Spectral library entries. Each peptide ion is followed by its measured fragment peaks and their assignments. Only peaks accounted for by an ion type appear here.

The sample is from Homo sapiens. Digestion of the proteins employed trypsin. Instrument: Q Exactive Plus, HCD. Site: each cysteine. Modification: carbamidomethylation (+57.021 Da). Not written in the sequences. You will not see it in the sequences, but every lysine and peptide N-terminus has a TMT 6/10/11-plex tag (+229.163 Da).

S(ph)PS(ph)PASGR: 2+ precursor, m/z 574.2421
158.092 (145) <y1-NH3>, 175.118 (227) <y1>, 215.113 (72) <y2-NH3>, 230.169 (386) <whole tag>, 232.139 (119) <y2>, 302.145 (105) <y3-NH3>, 319.171 (112) <y3>, 369.172 (63) <a1>, 397.167 (396) <b1>, 469.250 (97) <y5-H2O>
470.234 (64) <y5-NH3>, 487.260 (999) <y5>, 525.250 (482) <precursor-H3PO4(2+)>, 556.281 (72) <y6-H3PO4>, 563.240 (369) <b3-H3PO4>, 653.334 (870) <y7-H3PO4>
Assignment confidence: 0.99

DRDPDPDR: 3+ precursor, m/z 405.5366
158.092 (170) <y1-NH3>, 175.118 (972) <y1>, 185.092 (59) <int DP-CO>, 213.086 (118) <int DP>, 230.170 (131) <whole tag>, 251.152 (214) <b2(2+)>, 273.118 (102) <y2-NH3>, 290.145 (37) <y2>, 308.665 (593) <b3(2+)>, 345.196 (108) <b1>
370.171 (84) <y3-NH3>, 387.197 (999) <y3>, 414.704 (441) <b5(2+)>, 484.270 (63) <b2-NH3>, 502.224 (38) <y4>, 520.744 (62) <b7(2+)>, 599.276 (73) <y5>, 599.297 (331) <b3-NH3>
Assignment confidence: 0.99